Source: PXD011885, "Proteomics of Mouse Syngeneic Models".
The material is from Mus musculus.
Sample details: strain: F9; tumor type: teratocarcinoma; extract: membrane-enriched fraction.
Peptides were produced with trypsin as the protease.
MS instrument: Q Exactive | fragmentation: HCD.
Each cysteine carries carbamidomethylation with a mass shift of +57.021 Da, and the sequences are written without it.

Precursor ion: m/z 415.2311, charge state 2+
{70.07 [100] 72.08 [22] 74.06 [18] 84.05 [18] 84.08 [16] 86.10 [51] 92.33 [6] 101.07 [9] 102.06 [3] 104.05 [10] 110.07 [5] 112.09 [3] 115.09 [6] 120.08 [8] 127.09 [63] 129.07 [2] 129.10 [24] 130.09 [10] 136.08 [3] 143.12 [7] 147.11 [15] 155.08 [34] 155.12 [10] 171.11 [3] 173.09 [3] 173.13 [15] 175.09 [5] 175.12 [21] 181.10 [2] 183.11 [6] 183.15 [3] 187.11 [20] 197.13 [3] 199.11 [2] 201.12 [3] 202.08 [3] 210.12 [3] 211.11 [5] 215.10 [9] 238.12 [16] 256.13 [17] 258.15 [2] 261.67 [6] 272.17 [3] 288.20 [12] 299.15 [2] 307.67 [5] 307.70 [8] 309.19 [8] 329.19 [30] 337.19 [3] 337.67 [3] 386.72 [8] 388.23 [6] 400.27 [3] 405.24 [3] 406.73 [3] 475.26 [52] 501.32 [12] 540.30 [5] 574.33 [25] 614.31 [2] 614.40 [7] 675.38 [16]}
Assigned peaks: 70.07 immonium P | 72.08 immonium V | 74.06 immonium T | 112.09 immonium R-NH3 | 127.09 a2 | 155.08 b2 | 171.11 internal PT-CO | 173.13 internal TV-CO | 175.12 y1 | 181.10 internal PT-H2O | 183.11 internal TV-H2O | 187.11 internal VS | 199.11 internal PT | 201.12 internal TV | 202.08 internal SN | 238.12 b3-H2O | 256.13 b3 | 329.19 y6-H2O++ | 337.19 b4-H2O | 386.72 y7++ | 388.23 y3 | 475.26 y4 | 574.33 y5 | 675.38 y6
Peptide matches:
1) GPTVSNVR (prob. 0.99)
Modifications: none; Elemental formula: C34H60N12O12; Monoisotopic mass: 828.4454 Da; Mass error: +2.7 ppm; Matched intensity: 61%; Backbone bonds with an ion: 6 of 7; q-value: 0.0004; Source protein: Ribosome production factor 2 homolog (Rpf2, Q9JJ80); Protein positions: 169-176; Protein's organism: Mus musculus; Neutral mass: 828.448 Da; Residues the ladder does not order: N6-V7